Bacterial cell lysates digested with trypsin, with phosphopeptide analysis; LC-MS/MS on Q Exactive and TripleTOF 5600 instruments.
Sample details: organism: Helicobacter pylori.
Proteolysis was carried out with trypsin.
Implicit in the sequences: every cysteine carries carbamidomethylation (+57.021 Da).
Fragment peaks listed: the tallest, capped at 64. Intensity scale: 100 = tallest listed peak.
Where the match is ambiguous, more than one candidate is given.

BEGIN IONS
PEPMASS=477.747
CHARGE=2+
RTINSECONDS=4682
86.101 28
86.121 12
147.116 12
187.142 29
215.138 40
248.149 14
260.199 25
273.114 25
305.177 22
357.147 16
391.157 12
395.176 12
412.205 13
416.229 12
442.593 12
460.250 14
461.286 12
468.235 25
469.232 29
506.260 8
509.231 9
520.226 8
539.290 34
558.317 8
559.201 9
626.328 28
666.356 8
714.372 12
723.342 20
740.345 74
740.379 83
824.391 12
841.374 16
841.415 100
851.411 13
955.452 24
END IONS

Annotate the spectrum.
305.177 y_3 +SAK, 539.290 y_5 +AY, 740.345 y_7 +NS, 841.415 y_8 +T, 215.138 b_2 +IT, 723.342 y_7-NH3, 824.391 y_8-NH3, 412.205 y_8-H2O^2+, 187.142 a_2, 469.232 precursor-NH3^2+

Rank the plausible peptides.
* ITNSAYSAK (fairly confident)

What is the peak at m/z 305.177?
Identity of m/z 305.177: y_3 - the last 3 residues (SAK), charge 1+.

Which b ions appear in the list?
b2.